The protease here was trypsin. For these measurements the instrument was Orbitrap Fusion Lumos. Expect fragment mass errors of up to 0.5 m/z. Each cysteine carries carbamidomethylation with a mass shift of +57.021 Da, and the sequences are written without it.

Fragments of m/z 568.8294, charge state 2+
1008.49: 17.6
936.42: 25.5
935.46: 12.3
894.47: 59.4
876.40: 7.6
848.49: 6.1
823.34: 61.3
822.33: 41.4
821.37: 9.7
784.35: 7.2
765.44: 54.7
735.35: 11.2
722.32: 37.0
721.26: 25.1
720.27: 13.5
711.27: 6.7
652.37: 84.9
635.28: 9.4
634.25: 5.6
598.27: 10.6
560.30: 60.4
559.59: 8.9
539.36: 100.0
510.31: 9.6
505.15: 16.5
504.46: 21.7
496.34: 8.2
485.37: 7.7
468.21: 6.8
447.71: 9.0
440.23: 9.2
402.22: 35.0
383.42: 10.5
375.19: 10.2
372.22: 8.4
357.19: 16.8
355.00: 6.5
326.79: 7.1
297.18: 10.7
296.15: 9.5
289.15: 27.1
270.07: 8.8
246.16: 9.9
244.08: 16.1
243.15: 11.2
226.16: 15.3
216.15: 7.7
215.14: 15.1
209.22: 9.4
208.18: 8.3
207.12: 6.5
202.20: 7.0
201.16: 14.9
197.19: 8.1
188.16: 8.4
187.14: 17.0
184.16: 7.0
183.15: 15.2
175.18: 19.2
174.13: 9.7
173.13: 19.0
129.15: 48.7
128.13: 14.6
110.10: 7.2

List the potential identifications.
#1 KNELLHLGGR [0.99]

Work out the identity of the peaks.
539.36	y5
652.37	y6
894.47	y8
765.44	y7
402.22	y4
289.15	y3
175.18	y1
1008.49	y9
226.16	b2-NH3
215.14	a2 or y2-NH3
735.35	b6
243.15	b2
598.27	b5
383.42	y7++
447.71	y8++
270.07	y5++
372.22	b3
485.37	b4
876.40	y8-H2O
110.10	immonium H
326.79	y6++
468.21	b4-NH3
355.00	b3-NH3
848.49	b7